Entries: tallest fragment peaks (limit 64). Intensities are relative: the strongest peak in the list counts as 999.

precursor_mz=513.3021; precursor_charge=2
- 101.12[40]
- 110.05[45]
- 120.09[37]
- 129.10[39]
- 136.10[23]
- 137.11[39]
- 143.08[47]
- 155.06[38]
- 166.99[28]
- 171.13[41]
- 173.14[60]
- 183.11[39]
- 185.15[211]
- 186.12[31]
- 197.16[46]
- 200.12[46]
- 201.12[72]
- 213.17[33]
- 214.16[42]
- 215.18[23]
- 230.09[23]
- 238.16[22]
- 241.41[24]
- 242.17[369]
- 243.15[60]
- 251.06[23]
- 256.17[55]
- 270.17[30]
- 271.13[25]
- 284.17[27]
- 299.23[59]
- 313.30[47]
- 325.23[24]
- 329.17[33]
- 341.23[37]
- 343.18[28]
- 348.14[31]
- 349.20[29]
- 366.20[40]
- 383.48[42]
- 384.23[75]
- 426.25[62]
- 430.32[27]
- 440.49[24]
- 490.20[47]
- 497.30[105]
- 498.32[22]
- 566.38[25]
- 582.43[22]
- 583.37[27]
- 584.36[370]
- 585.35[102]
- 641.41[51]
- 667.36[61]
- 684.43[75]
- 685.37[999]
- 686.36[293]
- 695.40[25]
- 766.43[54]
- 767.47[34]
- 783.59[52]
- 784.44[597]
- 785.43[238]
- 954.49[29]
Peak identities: 685.37 = y6, 784.44 = y7, 584.36 = y5, 242.17 = b3, 686.36 = y6 iso1, 785.43 = y7 iso1, 185.15 = y1, 497.30 = y4, 585.35 = y5 iso1, 384.23 = y3, 667.36 = y6-H2O, 256.17 = y2, 766.43 = y7-H2O, 313.30 = a4, 214.16 = a3, 366.20 = y3-H2O, 101.12 = a2, 129.10 = b2, 341.23 = b4, 954.49 = y9, 566.38 = y5-H2O, 498.32 = y4 iso1, 238.16 = y2-H2O
What it could be:
1. AGIVTSLQAR[Label:13C(6)15N(4)] | 99%
Mods: a heavy SILAC label on R10 | Monoisotopic mass: 1024.5905 Da | Precursor neutral mass: 1024.590 Da | Order not shown by the fragments: none

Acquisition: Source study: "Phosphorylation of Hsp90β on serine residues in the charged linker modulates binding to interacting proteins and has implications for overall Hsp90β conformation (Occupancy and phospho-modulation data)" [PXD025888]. Sample organism: Homo sapiens. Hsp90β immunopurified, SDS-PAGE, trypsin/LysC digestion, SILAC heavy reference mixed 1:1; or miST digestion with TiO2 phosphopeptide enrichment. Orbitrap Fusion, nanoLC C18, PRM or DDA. Spectra were acquired on Orbitrap Fusion. Low-resolution MS/MS; allow 0.5 m/z on fragment masses.